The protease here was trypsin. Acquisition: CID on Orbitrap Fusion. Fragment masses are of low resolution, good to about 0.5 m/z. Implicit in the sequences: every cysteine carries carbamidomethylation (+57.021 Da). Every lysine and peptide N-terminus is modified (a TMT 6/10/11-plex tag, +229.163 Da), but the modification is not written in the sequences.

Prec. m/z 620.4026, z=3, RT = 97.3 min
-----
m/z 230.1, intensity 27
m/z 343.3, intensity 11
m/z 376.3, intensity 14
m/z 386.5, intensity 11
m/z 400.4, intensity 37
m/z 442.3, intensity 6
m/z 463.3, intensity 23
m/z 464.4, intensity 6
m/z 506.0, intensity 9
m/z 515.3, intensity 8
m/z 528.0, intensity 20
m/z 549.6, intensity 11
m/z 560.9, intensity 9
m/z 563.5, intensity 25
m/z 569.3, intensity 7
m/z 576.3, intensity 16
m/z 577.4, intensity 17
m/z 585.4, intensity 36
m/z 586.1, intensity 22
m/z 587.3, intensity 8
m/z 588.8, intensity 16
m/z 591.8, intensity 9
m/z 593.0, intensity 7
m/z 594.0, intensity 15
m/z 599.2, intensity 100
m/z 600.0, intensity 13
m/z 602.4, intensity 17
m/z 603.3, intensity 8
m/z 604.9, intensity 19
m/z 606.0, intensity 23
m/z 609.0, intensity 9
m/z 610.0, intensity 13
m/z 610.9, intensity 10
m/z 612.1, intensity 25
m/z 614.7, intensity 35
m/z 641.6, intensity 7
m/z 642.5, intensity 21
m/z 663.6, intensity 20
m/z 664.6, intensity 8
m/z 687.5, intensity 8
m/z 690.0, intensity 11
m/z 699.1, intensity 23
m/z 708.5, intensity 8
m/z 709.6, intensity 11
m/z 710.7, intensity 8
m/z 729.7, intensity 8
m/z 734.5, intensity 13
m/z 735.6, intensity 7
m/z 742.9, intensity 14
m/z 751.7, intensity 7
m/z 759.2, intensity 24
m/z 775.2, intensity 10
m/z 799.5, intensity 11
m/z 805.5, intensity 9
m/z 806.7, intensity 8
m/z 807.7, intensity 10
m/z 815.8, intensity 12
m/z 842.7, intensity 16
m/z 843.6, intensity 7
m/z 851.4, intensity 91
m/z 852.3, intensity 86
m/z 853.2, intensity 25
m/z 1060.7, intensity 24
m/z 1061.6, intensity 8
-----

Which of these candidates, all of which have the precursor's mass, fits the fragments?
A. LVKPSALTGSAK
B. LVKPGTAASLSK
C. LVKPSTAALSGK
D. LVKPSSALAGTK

Option B.

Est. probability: 0.99
Ions assigned: y1 +K (376.3), y2 +S (463.3), y3 +L (576.3), y4 +S (663.6), y5 +A (734.5), y6 +A (805.5), y9 +PGT (1060.7), y10(2+) +K (709.6), y11(2+) +V (759.2), b1 +L (343.3), b2 +V (442.3), b3 +K (799.5), b3(2+) (400.4), b6(2+) +PGT (528.0), b7(2+) +A (563.5), b8(2+) +A (599.2), b9(2+) +S (642.5), b10(2+) +L (699.1), b11(2+) +S (742.9), precursor-H2O(3+) (614.7), y2 13C (464.4), y4 13C (664.6), y5 13C (735.6), y9 13C (1061.6)